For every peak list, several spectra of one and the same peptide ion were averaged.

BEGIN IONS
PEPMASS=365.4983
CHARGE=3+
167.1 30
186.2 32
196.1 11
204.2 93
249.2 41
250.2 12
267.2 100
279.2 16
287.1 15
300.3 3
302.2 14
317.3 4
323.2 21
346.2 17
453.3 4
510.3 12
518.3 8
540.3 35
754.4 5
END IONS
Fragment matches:
| m/z | ion |
|---|---|
| 204.2 | y2 |
| 267.2 | b2 |
| 754.4 | b5 |
| 186.2 | y2-H2O |
| 323.2 | y3-H2O |
| 510.3 | y4-NH3 |
| 249.2 | b2-H2O |
Match: HEDWWHGK
Match confidence: 0.90
Runners-up: none found
Mods: none | Molecular formula: C51H63N15O13 | Intensity explained: 64%

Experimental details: Biological source: Zea mays. Fragment ions were generated by HCD. Low-resolution MS/MS; allow 0.5 m/z on fragment masses.